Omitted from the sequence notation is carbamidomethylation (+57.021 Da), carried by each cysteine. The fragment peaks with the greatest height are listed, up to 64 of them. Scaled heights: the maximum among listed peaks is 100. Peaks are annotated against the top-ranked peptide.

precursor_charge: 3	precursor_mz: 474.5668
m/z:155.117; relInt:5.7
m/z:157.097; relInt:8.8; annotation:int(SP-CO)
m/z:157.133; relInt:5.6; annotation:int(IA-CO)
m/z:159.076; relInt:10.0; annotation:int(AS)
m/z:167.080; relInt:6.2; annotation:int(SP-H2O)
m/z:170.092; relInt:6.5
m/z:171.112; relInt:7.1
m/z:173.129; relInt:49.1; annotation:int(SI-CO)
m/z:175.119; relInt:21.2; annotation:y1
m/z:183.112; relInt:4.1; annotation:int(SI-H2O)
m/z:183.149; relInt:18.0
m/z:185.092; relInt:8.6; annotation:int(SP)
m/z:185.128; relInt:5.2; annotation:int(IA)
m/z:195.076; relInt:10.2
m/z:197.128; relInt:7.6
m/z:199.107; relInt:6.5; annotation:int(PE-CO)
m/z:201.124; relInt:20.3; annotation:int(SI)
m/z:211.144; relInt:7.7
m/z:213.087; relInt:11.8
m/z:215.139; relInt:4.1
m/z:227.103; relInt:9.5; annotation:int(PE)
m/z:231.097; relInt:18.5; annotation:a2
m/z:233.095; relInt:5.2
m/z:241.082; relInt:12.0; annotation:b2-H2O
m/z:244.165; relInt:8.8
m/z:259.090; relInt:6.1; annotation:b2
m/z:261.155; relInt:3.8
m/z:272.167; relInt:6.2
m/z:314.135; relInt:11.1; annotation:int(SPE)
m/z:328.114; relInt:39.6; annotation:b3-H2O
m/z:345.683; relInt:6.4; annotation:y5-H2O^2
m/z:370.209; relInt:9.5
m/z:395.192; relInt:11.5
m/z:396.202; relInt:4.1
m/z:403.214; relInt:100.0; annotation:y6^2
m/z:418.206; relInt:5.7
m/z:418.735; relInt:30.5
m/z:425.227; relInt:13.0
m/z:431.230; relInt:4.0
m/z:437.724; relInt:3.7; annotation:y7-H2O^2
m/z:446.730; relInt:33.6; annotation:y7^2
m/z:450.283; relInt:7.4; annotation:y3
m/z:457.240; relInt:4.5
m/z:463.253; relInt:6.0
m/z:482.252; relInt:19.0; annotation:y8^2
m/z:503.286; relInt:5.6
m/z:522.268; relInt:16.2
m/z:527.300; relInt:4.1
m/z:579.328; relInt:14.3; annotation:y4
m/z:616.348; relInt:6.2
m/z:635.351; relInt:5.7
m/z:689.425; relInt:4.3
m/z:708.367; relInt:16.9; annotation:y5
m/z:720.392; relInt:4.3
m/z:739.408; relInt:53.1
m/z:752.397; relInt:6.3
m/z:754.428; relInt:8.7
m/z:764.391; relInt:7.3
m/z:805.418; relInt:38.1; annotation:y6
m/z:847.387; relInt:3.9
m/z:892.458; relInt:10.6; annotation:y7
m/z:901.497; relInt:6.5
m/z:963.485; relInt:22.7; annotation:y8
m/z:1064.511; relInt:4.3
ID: EESIASPEEFKR
Confidence in the match: confident, 99%
Monoisotopic mass: 1420.6834 Da | Error: -3.4 ppm | Bonds covered: 8 of 11 | Neutral mass: 1420.679 Da | Termini: one end was not made by the enzyme | Residues whose order the peaks leave open: S3-I4, F10-K11

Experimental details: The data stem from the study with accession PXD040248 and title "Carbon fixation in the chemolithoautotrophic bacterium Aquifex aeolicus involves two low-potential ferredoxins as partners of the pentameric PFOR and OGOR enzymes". Taxon: Aquifex aeolicus. The sample: strain: VF5; material: cells; medium: SME mineral medium with thiosulfate under H2/CO2; time: late exponential phase; extract: total protein extract (5% SDS), S-Trap digestion. enzyme=trypsin. The spectra come from Q Exactive, and fragmentation was by HCD.